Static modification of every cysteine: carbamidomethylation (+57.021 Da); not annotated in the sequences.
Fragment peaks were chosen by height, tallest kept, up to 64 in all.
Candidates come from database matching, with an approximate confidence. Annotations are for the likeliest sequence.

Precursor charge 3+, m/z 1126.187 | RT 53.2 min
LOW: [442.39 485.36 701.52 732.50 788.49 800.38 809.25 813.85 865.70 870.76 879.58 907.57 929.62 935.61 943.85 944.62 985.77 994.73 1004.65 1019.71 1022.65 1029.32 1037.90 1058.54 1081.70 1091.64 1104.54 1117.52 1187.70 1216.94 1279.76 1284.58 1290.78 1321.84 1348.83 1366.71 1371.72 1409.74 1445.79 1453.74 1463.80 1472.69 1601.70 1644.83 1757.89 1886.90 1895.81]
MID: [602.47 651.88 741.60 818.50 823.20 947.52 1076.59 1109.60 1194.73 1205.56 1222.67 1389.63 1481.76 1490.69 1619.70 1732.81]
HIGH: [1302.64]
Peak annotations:
  442.39 y4
  602.47 y5
  818.50 y7
  947.52 y8
  1076.59 y9
  1205.56 y10
  1302.64 y11
  651.88 y11(2+)
  1389.63 y12
  1490.69 y13
  1619.70 y14
  1732.81 y15
  1895.81 y16
  485.36 b4
  701.52 b6
  788.49 b7
  935.61 b8
  1022.65 b9
  1109.60 b10
  1222.67 b11
  1279.76 b12
  1366.71 b13
  1481.76 b14
  741.60 b14(2+)
  1644.83 b15
  823.20 b15(2+)
  1757.89 b16
  879.58 b16(2+)
  1886.90 b17
  994.73 b18(2+)
  800.38 y7-18
  1058.54 y9-18
  1284.58 y11-18
  1371.72 y12-18
  1472.69 y13-18
  1004.65 b9-18
  1091.64 b10-18
  1463.80 b14-18
  907.57 a8
  1194.73 a11
  1453.74 a14
  1601.70 y14-18 or b29(2+)
Best match: RKISSESFSSLGSDYLETSPEEESECPVAR, 99%
Modifications: only the fixed ones
Theoretical neutral mass: 3375.5413 Da
Matched intensity: 84%
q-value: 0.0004
Organism: Pogona vitticeps
Measured neutral mass: 3375.539 Da
Stretches of unproven order: R1-S4, S5-E6, S24-E25, P27-R30

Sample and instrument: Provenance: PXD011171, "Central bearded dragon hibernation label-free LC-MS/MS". The sample was sourced from Pogona vitticeps. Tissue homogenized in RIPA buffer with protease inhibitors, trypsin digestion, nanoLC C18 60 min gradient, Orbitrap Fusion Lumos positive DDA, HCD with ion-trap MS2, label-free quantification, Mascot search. The protease here was trypsin. Instrument: Orbitrap Fusion Lumos. Fragment tolerance: 0.5 m/z.